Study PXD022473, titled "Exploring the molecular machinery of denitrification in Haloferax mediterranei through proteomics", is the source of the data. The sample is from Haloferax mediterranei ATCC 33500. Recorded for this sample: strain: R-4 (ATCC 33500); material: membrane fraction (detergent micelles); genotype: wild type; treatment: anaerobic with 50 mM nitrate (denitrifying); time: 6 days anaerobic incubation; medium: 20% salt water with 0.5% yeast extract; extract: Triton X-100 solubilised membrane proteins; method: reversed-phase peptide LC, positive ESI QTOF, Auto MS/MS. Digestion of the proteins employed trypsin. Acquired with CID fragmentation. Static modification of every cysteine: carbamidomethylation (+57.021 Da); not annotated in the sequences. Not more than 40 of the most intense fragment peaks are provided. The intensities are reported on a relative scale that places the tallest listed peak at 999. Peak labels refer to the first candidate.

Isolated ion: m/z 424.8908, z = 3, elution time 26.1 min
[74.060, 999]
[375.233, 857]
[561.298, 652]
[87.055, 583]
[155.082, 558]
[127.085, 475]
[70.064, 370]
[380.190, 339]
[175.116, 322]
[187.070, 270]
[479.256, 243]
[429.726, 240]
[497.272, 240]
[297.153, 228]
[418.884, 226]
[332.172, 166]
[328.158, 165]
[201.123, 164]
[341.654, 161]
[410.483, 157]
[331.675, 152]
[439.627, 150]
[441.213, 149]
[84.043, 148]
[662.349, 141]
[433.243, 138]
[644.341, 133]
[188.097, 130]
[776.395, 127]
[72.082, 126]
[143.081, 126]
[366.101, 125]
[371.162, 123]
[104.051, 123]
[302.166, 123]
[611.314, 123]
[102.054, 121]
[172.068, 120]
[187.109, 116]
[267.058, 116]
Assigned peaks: y1 at 175.12, y3 at 375.23, y5 at 561.30, y6 at 662.35, y6++ at 331.68, y7 at 776.40, b2 at 155.08, b4 at 297.15, b6 at 497.27, b7 at 611.31, y6-H2O at 644.34, y8-NH3++ at 429.73, b5-H2O at 380.19, b6-H2O at 479.26, a2 at 127.09, p-H2O+++ at 418.88, int. AA at 143.08, int. GE at 187.07, int. TV at 201.12, imm P at 70.06, imm V at 72.08, imm T at 74.06, imm N at 87.06, imm E at 102.05
Ranked matches:
  GPAATVNTGETVR - secure, 99%
Elemental formula: C52H89N17O20; Explained intensity: 78%; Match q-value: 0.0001; Protein match: Copper-containing nitrite reductase (aniA, I3R6L2); Precursor neutral mass: 1271.651 Da